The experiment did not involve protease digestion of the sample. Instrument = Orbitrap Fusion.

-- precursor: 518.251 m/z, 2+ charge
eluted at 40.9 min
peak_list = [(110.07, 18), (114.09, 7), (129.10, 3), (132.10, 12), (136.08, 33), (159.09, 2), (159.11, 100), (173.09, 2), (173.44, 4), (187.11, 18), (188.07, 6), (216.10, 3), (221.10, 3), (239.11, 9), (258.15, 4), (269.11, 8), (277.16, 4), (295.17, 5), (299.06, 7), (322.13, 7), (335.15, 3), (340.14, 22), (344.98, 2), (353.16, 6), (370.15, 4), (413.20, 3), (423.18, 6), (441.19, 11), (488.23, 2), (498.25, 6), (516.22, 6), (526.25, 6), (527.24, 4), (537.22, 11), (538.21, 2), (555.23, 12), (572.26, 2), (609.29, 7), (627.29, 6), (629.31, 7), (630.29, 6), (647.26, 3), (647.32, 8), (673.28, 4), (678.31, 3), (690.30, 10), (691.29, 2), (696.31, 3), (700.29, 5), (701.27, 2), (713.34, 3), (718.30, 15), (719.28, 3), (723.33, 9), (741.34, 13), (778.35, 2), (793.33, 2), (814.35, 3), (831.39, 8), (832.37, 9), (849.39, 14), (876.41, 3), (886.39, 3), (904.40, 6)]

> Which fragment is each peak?
132.10: y1, 295.17: y2, 647.32: y5, 778.35: y6, 849.39: y7, 187.11: b2, 258.15: b3, 526.25: b5, 627.29: b6, 741.34: b7, 904.40: b8, 114.09: y1-H2O, 277.16: y2-H2O, 629.31: y5-H2O, 630.29: y5-NH3, 831.39: y7-H2O, 832.37: y7-NH3, 609.29: b6-H2O, 723.33: b7-H2O, 886.39: b8-H2O, 159.11: a2, 498.25: a5, 713.34: a7, 876.41: a8, 216.10: int TN, 221.10: int HT-H2O, 239.11: int HT, 269.11: int MH, 335.15: int HTN-H2O, 340.14: int AMH, 353.16: int HTN, 370.15: int MHT, 441.19: int AMHT, 516.22: int HTNY, 110.07: immonium H, 136.08: immonium Y

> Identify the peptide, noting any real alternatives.
SVAMHTNYL
ID confidence: 99%
Other contenders: nothing close

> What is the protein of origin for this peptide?
Guanine nucleotide-binding protein subunit beta-5 (GNB5, O14775), residues 190 to 198.

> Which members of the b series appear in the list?
b2, b3, b5, b6, b7 and b8.